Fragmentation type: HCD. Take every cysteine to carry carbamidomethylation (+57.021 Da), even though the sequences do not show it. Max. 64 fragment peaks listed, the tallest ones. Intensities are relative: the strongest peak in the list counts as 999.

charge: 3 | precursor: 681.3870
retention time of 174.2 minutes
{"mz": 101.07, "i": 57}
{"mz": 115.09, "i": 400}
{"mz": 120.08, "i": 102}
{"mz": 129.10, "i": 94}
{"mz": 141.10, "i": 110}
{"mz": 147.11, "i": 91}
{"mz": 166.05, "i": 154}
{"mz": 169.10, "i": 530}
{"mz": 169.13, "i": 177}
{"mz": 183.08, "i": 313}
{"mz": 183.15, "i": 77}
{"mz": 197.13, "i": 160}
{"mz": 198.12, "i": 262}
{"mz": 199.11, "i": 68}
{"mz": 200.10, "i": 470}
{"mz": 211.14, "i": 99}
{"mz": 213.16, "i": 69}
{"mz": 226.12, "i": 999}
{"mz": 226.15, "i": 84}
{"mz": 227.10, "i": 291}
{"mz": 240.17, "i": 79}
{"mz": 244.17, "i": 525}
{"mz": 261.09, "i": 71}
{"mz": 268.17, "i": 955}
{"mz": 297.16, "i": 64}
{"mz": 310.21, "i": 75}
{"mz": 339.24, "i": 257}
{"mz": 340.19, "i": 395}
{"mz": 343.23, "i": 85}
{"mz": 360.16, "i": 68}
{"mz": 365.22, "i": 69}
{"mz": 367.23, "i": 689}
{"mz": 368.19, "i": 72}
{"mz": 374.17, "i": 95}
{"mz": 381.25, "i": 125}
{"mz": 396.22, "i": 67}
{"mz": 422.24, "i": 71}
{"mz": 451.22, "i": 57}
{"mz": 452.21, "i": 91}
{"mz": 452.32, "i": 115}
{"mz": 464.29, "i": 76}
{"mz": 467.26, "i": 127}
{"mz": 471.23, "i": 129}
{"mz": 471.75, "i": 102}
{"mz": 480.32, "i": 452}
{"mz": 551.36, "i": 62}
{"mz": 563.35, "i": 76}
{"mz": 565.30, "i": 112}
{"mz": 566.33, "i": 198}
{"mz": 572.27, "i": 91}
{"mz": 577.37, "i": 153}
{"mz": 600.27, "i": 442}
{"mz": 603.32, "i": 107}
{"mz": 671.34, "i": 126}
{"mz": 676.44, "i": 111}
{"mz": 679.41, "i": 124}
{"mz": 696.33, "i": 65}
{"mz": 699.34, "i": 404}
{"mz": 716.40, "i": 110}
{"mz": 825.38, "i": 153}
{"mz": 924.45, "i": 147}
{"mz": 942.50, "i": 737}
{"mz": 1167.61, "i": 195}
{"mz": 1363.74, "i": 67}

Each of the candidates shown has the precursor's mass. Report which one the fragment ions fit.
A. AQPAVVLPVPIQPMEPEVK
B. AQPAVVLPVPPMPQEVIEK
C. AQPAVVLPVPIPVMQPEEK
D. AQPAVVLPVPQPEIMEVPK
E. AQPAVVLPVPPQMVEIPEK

Selected: D, AQPAVVLPVPQPEIMEVPK.

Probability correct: 99%
Assigned peaks:
mz,ion
147.11,y1
244.17,y2
343.23,y3
603.32,y5
716.40,y6
942.50,y8
471.75,y8^2
1167.61,y10
1363.74,y12
200.10,b2
297.16,b3
368.19,b4
467.26,b5
566.33,b6
679.41,b7
129.10,y1-H2O
183.08,b2-NH3
268.17,internal PAV
310.21,internal VLP
340.19,internal PEI
360.16,internal MEV
367.23,internal PAVV
374.17,internal EIM
396.22,internal QPAV
422.24,internal PVPQ
452.21,internal PQPE
471.23,internal PEIM
480.32,internal PAVVL
565.30,internal PQPEI
577.37,internal PAVVLP
600.27,internal PEIME
696.33,internal PQPEIM
699.34,internal PEIMEV
101.07,imm. Q